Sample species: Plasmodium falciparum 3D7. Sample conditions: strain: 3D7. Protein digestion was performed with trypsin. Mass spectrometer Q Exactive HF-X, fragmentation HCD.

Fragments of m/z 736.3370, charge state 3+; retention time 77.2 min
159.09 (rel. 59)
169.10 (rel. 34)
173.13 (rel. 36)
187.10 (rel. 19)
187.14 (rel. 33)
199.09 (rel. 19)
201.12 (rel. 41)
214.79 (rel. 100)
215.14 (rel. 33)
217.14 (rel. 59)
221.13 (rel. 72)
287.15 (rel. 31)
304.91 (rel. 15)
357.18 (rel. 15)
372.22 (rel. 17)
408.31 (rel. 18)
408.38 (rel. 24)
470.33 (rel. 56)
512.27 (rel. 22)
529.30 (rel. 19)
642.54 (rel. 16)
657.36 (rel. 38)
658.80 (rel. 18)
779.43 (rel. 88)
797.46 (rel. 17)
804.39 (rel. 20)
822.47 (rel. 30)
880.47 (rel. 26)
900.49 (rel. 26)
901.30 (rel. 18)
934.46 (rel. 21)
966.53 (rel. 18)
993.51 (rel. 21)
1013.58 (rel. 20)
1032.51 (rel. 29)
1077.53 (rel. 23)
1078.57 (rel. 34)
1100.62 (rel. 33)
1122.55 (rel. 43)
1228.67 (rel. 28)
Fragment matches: 372.22 -> y4, 657.36 -> y7, 804.39 -> y8, 658.80 -> y12(2+), 159.09 -> imm W
Peptide candidates:
* FVTDEEGIPDNWM[+15.9949]GLDAGPK: 0.60
Observed mass: 2205.989 Da